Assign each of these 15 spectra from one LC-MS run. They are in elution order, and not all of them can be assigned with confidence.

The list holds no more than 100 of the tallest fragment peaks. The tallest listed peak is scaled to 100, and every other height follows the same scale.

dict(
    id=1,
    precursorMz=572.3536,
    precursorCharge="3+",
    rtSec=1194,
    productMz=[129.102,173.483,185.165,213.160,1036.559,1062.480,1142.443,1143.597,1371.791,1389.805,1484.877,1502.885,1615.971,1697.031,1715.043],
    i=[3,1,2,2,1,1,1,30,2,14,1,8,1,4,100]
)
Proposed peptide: VLLPKKTESQKTKSK, fairly high, 90%
Modified residues: none | Precursor error: +2.2 ppm | Intensity explained: 78% | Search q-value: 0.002
Assignments: 129.10 -> y1-H2O | 185.17 -> a2 | 213.16 -> b2 | 1036.56 -> y9 | 1371.79 -> y12-H2O | 1389.81 -> y12 | 1484.88 -> y13-H2O | 1502.89 -> y13 | 1615.97 -> y14 | 1715.04 -> p

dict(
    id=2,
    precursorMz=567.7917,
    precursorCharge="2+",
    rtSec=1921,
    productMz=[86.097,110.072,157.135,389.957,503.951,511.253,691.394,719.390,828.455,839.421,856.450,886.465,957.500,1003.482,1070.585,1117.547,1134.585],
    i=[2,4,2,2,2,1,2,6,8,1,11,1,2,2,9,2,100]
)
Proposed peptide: ALTRYNHM[Oxidation]L, fairly high, 90%
Modified residues: oxidation on M8 | Precursor error: +3.2 ppm | Intensity explained: 18% | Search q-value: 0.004
Assignments: 86.10 -> imm. L/I | 110.07 -> imm. H | 157.14 -> a2 | 719.39 -> b6 | 839.42 -> b7-NH3 | 856.45 -> b7 | 1003.48 -> b8

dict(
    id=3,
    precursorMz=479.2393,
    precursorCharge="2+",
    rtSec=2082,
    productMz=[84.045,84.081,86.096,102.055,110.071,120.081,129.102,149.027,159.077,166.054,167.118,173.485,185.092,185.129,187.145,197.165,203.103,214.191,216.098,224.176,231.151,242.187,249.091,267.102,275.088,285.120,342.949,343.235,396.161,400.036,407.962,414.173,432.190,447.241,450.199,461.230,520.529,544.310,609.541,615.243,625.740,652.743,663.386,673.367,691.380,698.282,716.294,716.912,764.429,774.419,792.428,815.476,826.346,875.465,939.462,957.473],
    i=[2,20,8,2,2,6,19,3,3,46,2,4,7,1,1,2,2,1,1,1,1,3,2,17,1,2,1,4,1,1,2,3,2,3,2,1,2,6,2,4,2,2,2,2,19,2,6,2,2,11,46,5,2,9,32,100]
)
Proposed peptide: KLTGGSFTM[Oxidation], high, 99%
Modified residues: oxidation on M9 | Precursor error: +0.3 ppm | Intensity explained: 74% | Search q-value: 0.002
Assignments: 84.08 -> imm. K-NH3 | 86.10 -> imm. L/I | 102.06 -> y1-CH4SO | 120.08 -> imm. F | 159.08 -> TG internal | 166.05 -> y1 | 203.10 -> y2-CH4SO | 214.19 -> a2 | 216.10 -> TGG internal | 224.18 -> b2-H2O | 242.19 -> b2 | 249.09 -> y2-H2O | 267.10 -> y2 | 343.24 -> b3 | 396.16 -> y3-H2O | 414.17 -> y3 | 447.24 -> p-CH4SO^2 | 544.31 -> b6 | 615.24 -> y6 | 663.39 -> a7 | 673.37 -> b7-H2O | 691.38 -> b7 | 698.28 -> y7-H2O | 716.29 -> y7 | 764.43 -> a8 | 774.42 -> b8-H2O | 792.43 -> b8 | 957.47 -> p

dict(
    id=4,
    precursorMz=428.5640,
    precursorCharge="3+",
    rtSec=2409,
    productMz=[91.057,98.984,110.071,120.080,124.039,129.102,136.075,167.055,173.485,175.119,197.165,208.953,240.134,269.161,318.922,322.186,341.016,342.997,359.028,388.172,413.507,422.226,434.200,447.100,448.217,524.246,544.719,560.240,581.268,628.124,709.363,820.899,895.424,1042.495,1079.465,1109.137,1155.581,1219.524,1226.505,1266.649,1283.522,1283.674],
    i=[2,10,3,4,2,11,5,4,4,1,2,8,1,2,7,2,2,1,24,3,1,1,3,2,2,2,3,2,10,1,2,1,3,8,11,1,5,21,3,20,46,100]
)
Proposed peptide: KLFGEKGSDRF, fairly high, 90%
Modified residues: none | Precursor error: +2.5 ppm | Intensity explained: 40% | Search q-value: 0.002
Assignments: 120.08 -> imm. F | 322.19 -> y2 | 448.22 -> y8^2 | 524.25 -> y4 | 581.27 -> y5 | 709.36 -> y6 | 895.42 -> y8 | 1042.50 -> y9 | 1155.58 -> y10 | 1283.67 -> p

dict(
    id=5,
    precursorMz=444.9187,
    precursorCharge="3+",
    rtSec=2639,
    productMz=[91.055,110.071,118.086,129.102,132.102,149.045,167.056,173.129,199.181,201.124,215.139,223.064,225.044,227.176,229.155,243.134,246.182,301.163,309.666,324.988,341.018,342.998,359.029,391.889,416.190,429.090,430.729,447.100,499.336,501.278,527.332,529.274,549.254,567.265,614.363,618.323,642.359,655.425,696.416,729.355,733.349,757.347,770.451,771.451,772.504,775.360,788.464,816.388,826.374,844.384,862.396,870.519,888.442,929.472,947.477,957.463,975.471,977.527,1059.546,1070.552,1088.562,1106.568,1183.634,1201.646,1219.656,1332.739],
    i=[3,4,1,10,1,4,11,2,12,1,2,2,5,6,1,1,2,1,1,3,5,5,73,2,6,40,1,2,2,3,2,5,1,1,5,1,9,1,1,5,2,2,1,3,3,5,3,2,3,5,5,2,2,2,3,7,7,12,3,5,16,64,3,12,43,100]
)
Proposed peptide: ILEGSHRAHSLL, high, 99%
Modified residues: none | Precursor error: +2.5 ppm | Intensity explained: 50% | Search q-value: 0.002
Assignments: 110.07 -> imm. H | 132.10 -> y1 | 199.18 -> a2 | 227.18 -> b2 | 696.42 -> y6 | 977.53 -> y9 | 1070.55 -> b10-H2O | 1088.56 -> b10 | 1106.57 -> y10 | 1183.63 -> b11-H2O | 1201.65 -> b11 | 1219.66 -> y11 | 1332.74 -> p

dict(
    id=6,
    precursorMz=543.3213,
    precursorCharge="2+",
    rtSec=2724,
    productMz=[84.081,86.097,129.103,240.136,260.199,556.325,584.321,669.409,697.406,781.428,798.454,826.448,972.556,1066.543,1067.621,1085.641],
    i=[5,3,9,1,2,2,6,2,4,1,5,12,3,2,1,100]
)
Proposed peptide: RIQGELEKL, low, 45%; or RLQGELEKL, low, 45%
The sequence fits with Ile and with Leu.
Assignments for the leading candidate: 84.08 -> imm. K-NH3 | 86.10 -> imm. L/I | 260.20 -> y2 | 584.32 -> b5 | 669.41 -> a6 | 697.41 -> b6 | 826.45 -> b7

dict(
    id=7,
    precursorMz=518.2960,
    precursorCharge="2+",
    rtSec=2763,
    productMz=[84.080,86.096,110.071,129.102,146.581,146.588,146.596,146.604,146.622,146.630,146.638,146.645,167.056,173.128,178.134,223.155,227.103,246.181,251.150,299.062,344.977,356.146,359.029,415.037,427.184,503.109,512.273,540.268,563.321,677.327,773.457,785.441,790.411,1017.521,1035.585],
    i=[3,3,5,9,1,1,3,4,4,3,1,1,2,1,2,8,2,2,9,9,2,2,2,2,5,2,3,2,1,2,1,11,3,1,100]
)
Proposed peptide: HLPEEALKV, fairly high, 90%
Modified residues: none | Precursor error: +1.4 ppm | Intensity explained: 73% | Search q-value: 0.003
Assignments: 84.08 -> imm. K-NH3 | 86.10 -> imm. L/I | 110.07 -> imm. H | 223.16 -> a2 | 246.18 -> y2 | 251.15 -> b2 | 356.15 -> PEE internal | 427.18 -> PEEA internal | 540.27 -> PEEAL internal | 677.33 -> b6 | 785.44 -> y7 | 790.41 -> b7 | 1035.59 -> p

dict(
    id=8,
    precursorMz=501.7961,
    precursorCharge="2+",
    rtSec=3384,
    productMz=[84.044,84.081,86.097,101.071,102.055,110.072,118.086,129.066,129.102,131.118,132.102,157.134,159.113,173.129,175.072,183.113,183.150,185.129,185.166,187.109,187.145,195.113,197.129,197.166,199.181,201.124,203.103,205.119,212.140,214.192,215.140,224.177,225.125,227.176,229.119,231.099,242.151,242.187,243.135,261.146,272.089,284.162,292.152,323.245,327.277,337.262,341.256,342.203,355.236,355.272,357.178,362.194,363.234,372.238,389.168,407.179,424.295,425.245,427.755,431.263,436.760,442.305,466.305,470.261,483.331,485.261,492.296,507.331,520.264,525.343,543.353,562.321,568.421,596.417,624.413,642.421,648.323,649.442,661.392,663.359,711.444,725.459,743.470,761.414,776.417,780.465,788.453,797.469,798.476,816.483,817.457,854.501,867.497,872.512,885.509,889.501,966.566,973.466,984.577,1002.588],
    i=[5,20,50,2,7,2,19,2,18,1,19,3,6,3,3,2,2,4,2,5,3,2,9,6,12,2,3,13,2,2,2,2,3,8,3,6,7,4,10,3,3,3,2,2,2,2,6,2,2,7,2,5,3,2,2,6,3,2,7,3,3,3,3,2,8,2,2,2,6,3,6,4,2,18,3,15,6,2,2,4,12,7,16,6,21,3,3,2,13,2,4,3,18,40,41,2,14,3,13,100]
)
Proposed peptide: KILQIDSSV, high, 99%
Modified residues: none | Precursor error: +1.9 ppm | Intensity explained: 51% | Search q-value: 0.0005
Assignments: 84.04 -> imm. Q-NH3 | 84.08 -> imm. K-NH3 | 86.10 -> imm. L/I | 101.07 -> imm. Q | 118.09 -> y1 | 187.11 -> y2-H2O | 205.12 -> y2 | 214.19 -> a2 | 224.18 -> b2-H2O | 242.19 -> b2 | 292.15 -> y3 | 327.28 -> a3 | 337.26 -> b3-H2O | 355.24 -> ILQ internal | 355.27 -> b3 | 357.18 -> QID internal | 389.17 -> y4-H2O | 407.18 -> y4 | 466.31 -> b4-NH3 | 470.26 -> LQID internal | 483.33 -> b4 | 520.26 -> y5 | 568.42 -> a5 | 596.42 -> b5 | 648.32 -> y6 | 711.44 -> b6 | 761.41 -> y7 | 780.47 -> b7-H2O | 798.48 -> b7 | 867.50 -> b8-H2O | 885.51 -> b8 | 1002.59 -> p
Another precursor seems to contribute: KLVTTVTEI/2 at m/z 502.31, with 132.10 -> y1 | 261.15 -> y2 | 341.26 -> b3 | 362.19 -> y3 | 442.31 -> b4 | 543.35 -> b5 | 642.42 -> b6 | 663.36 -> y6 | 743.47 -> b7 | 872.51 -> b8

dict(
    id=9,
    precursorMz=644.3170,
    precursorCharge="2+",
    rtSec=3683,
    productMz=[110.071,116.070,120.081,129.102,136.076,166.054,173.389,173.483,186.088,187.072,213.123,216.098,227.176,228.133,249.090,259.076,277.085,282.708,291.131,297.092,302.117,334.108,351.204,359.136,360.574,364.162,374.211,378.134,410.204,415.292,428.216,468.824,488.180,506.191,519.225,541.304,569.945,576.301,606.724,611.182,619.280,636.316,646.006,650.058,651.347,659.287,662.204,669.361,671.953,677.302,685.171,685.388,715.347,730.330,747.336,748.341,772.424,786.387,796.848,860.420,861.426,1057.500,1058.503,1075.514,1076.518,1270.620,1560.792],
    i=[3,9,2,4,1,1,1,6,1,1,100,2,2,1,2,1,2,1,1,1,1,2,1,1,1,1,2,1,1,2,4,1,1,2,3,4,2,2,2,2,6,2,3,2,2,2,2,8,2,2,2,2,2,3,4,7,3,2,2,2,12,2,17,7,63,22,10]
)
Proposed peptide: ATM[Oxidation]EGIGAIGGTPP, fairly high, 90%
Modified residues: oxidation on M3 | Precursor error: +1.4 ppm | Intensity explained: 45% | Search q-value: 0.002
Assignments: 116.07 -> y1 | 187.07 -> EG internal | 213.12 -> y2 | 216.10 -> GGT internal | 228.13 -> GIG internal | 249.09 -> TM[Oxidation] internal | 259.08 -> M[Oxidation]E-H2O internal | 277.09 -> M[Oxidation]E internal | 302.12 -> b3-H2O | 334.11 -> M[Oxidation]EG internal | 378.13 -> TM[Oxidation]E internal | 410.20 -> y5-H2O | 428.22 -> y5 | 488.18 -> b5-H2O | 506.19 -> b5 | 541.30 -> y6 | 619.28 -> b6 | 651.35 -> y8-H2O | 669.36 -> y8 | 747.34 -> b8 | 860.42 -> b9 | 1057.50 -> b12-H2O | 1075.51 -> b12

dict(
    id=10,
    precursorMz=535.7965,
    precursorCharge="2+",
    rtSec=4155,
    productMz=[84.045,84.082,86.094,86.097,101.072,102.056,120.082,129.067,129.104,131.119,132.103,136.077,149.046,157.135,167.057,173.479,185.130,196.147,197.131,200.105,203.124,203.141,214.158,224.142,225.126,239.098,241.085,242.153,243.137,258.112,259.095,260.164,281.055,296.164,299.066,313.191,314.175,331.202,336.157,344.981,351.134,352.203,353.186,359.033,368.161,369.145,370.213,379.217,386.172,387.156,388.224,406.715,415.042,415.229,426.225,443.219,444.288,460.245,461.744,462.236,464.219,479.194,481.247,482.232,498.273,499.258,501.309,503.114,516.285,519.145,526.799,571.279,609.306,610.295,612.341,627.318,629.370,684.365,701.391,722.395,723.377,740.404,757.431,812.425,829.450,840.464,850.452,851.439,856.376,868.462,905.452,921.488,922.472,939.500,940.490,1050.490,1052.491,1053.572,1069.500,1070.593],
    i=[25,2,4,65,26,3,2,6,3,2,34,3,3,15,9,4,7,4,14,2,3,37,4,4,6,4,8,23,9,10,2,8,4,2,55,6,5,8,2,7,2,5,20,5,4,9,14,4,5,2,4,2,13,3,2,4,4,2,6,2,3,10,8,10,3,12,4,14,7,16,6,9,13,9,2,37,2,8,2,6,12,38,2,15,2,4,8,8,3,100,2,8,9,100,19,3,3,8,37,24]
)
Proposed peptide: QLQEQLQAL, high, 99%
Modified residues: none | Precursor error: +1.6 ppm | Intensity explained: 66% | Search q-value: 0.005
Assignments: 84.05 -> imm. E-H2O | 86.10 -> imm. L/I | 101.07 -> a1 | 102.06 -> imm. E | 132.10 -> y1 | 185.13 -> y2-H2O | 200.11 -> QA internal | 203.14 -> y2 | 214.16 -> a2 | 224.14 -> b2-H2O | 225.13 -> b2-NH3 | 242.15 -> b2 | 258.11 -> QE internal | 313.19 -> y3-H2O | 314.18 -> y3-NH3 | 331.20 -> y3 | 352.20 -> b3-H2O | 353.19 -> b3-NH3 | 368.16 -> QEQ-H2O internal | 370.21 -> b3 | 386.17 -> QEQ internal | 444.29 -> y4 | 481.25 -> b4-H2O | 482.23 -> b4-NH3 | 499.26 -> b4 | 526.80 -> p-H2O^2 | 609.31 -> b5-H2O | 610.30 -> b5-NH3 | 627.32 -> b5 | 684.37 -> y6-NH3 | 701.39 -> y6 | 722.40 -> b6-H2O | 723.38 -> b6-NH3 | 740.40 -> b6 | 812.43 -> y7-NH3 | 829.45 -> y7 | 840.46 -> a7 | 850.45 -> b7-H2O | 851.44 -> b7-NH3 | 868.46 -> b7 | 921.49 -> b8-H2O | 922.47 -> b8-NH3 | 939.50 -> b8 | 1070.59 -> p

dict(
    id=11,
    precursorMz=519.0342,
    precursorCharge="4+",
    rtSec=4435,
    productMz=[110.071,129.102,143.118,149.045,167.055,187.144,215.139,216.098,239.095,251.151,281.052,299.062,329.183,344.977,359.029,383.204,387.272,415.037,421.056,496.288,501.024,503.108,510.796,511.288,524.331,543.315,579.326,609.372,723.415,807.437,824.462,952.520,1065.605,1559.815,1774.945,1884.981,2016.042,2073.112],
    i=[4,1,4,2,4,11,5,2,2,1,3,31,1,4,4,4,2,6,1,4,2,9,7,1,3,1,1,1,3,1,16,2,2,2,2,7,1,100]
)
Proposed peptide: GLQSKIEDHLDEAIHVLR, fairly high, 90%
Modified residues: none | Precursor error: +3.0 ppm | Intensity explained: 51% | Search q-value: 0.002
Assignments: 110.07 -> imm. H | 143.12 -> a2 | 387.27 -> y3 | 496.29 -> b5-H2O | 524.33 -> y4 | 609.37 -> b6-H2O | 952.52 -> y8 | 1065.61 -> y9 | 1559.82 -> y13 | 1774.95 -> y15 | 1884.98 -> y16-H2O | 2073.11 -> p
Another precursor seems to contribute: TLTNIIHNL/2 at m/z 519.80, with 215.14 -> b2 | 383.20 -> y3 | 543.32 -> b5 | 723.42 -> y6 | 824.46 -> y7

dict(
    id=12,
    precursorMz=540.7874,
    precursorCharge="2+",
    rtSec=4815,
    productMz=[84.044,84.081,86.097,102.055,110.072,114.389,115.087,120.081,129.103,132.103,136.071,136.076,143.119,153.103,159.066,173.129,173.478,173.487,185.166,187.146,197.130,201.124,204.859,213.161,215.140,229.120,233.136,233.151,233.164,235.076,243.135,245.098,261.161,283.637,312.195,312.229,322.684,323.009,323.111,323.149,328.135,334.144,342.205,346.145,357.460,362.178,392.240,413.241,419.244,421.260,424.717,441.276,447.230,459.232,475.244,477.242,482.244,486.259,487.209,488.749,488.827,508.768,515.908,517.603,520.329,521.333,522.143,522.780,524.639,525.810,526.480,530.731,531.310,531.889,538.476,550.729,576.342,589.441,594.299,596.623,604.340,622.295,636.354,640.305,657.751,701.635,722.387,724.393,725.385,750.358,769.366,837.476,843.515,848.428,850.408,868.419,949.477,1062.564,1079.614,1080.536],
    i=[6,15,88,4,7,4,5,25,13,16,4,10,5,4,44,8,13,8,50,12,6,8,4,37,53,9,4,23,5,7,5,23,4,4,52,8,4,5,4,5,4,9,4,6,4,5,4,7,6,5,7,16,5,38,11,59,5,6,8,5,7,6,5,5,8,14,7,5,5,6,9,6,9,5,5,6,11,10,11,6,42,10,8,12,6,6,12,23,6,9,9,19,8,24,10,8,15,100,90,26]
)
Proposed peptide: VLVEYPM[Oxidation]TL, high, 99%
Modified residues: oxidation on M7 | Precursor error: +2.7 ppm | Intensity explained: 40% | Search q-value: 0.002
Assignments: 84.04 -> imm. E-H2O | 86.10 -> imm. L/I | 102.06 -> imm. E | 132.10 -> y1 | 136.08 -> imm. Y | 185.17 -> a2 | 213.16 -> b2 | 215.14 -> y2-H2O | 233.15 -> y2 | 312.23 -> b3 | 328.14 -> PM[Oxidation]T-H2O internal | 342.21 -> LVE internal | 346.15 -> PM[Oxidation]T internal | 362.18 -> y3-H2O | 413.24 -> y4-CH4SO | 441.28 -> b4 | 459.23 -> y4-H2O | 477.24 -> y4 | 576.34 -> a5 | 604.34 -> b5 | 622.30 -> y5-H2O | 640.31 -> y5 | 848.43 -> b7 | 850.41 -> y7-H2O | 868.42 -> y7 | 949.48 -> b8
Another precursor seems to contribute: SM[Oxidation]VLFSSPPV/2 at m/z 540.28, with 235.08 -> b2 | 312.20 -> y3 | 334.14 -> b3 | 447.23 -> b4 | 486.26 -> y5 | 594.30 -> b5

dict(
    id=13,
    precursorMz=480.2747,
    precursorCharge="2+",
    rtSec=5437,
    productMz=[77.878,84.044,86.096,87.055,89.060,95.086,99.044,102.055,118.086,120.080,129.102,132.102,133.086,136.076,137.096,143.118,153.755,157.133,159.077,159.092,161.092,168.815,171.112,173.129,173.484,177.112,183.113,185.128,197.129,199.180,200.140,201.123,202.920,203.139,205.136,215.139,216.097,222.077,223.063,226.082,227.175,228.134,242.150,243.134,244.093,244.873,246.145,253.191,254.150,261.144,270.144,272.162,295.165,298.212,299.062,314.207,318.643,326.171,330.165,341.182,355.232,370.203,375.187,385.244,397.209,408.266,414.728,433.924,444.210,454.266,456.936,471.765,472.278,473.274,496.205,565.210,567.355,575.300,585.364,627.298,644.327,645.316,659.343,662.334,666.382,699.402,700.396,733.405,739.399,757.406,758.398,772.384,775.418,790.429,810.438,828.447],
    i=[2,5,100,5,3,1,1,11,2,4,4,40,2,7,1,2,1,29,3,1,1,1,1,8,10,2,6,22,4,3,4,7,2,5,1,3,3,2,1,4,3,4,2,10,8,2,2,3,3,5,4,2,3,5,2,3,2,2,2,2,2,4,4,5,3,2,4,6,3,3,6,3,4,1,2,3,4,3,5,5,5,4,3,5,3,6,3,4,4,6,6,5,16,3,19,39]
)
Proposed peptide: ALLSSLNEL, high, 99%
Modified residues: none | Precursor error: +1.4 ppm | Intensity explained: 72% | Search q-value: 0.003
Assignments: 84.04 -> imm. E-H2O | 86.10 -> imm. L/I | 87.06 -> imm. N | 102.06 -> imm. E | 132.10 -> y1 | 157.13 -> a2 | 173.13 -> LS-CO internal | 183.11 -> LS-H2O internal | 185.13 -> b2 | 199.18 -> LL-CO internal | 200.14 -> LN-CO internal | 201.12 -> LS internal | 216.10 -> NE-CO internal | 226.08 -> NE-H2O internal | 227.18 -> LL internal | 228.13 -> LN internal | 243.13 -> y2-H2O | 244.09 -> NE internal | 261.14 -> y2 | 298.21 -> b3 | 314.21 -> LLS internal | 375.19 -> y3 | 385.24 -> b4 | 444.21 -> SLNE internal | 454.27 -> b5-H2O | 471.77 -> p-NH3^2 | 472.28 -> b5 | 567.36 -> b6-H2O | 575.30 -> y5 | 585.36 -> b6 | 644.33 -> y6-H2O | 662.33 -> y6 | 699.40 -> b7 | 757.41 -> y7-H2O | 758.40 -> y7-NH3 | 775.42 -> y7 | 810.44 -> b8-H2O | 828.45 -> b8

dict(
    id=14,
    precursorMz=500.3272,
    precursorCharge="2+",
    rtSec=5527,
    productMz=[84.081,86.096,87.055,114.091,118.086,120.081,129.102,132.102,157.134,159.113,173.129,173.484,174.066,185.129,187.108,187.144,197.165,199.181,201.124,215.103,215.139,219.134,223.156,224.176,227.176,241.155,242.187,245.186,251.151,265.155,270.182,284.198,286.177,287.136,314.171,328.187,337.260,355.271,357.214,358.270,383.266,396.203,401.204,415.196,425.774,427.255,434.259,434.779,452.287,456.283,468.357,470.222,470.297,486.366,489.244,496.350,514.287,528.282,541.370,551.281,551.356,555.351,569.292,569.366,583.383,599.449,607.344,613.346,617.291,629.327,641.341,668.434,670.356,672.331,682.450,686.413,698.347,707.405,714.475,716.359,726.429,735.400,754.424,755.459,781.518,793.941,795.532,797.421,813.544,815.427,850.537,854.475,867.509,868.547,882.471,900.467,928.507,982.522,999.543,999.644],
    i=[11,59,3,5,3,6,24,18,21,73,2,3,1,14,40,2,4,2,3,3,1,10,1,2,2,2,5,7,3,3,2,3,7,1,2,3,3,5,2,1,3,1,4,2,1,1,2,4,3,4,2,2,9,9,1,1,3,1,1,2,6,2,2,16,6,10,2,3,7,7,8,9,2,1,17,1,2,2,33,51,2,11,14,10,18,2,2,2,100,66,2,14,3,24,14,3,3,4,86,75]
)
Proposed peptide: SVVDIKLLL, high, 99%
Modified residues: none | Precursor error: +2.3 ppm | Intensity explained: 50% | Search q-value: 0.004
Assignments: 84.08 -> imm. K-NH3 | 86.10 -> imm. L/I | 114.09 -> y1-H2O | 132.10 -> y1 | 159.11 -> a2 | 187.11 -> b2 | 227.18 -> y2-H2O | 245.19 -> y2 | 286.18 -> b3 | 314.17 -> VVD internal | 328.19 -> VDI internal | 355.27 -> IKL internal | 357.21 -> DIK internal | 358.27 -> y3 | 401.20 -> b4 | 425.77 -> b8-H2O^2 | 427.26 -> VVDI internal | 434.78 -> b8^2 | 456.28 -> VDIK internal | 468.36 -> y4-H2O | 470.30 -> DIKL internal | 486.37 -> y4 | 514.29 -> b5 | 599.45 -> y5 | 714.48 -> y6 | 755.46 -> b7 | 795.53 -> y7-H2O | 813.54 -> y7 | 850.54 -> b8-H2O | 868.55 -> b8 | 999.64 -> p

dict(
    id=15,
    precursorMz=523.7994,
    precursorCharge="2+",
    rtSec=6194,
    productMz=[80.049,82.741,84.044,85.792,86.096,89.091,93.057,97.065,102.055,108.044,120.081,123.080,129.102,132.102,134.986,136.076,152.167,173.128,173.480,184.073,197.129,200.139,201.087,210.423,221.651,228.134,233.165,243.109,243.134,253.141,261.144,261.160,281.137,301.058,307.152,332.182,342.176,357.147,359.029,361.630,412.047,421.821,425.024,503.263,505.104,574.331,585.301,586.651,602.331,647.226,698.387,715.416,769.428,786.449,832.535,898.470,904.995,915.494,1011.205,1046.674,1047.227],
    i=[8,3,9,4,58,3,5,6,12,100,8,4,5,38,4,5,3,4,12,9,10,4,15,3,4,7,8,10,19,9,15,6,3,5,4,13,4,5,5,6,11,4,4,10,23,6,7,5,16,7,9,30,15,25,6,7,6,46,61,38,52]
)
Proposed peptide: FLNQVLAEI, high, 99%
Modified residues: none | Precursor error: +3.3 ppm | Intensity explained: 43% | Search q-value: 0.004
Assignments: 84.04 -> imm. E-H2O | 86.10 -> imm. L/I | 102.06 -> imm. E | 120.08 -> imm. F | 132.10 -> y1 | 233.17 -> a2 | 243.13 -> y2-H2O | 261.14 -> y2 | 261.16 -> b2 | 332.18 -> y3 | 342.18 -> NQV internal | 503.26 -> b4 | 574.33 -> a5 | 585.30 -> b5-NH3 | 602.33 -> b5 | 698.39 -> b6-NH3 | 715.42 -> b6 | 769.43 -> b7-NH3 | 786.45 -> b7 | 898.47 -> b8-NH3 | 915.49 -> b8

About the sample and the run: The sample was taken from Homo sapiens. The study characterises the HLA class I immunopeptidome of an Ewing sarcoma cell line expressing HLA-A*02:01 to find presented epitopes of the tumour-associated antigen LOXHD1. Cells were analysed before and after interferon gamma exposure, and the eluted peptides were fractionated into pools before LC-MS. Conditions of this sample: run type: fraction series; strain: SK-N-MC expressing HLA-A*02:01; material: cells; health: Ewing sarcoma; treatment: untreated; extract: HLA class I peptides (bb7.2 immunoprecipitation); fraction: 9. Digestion protocol: none (no protease). Mass spectrometer used: Orbitrap Fusion.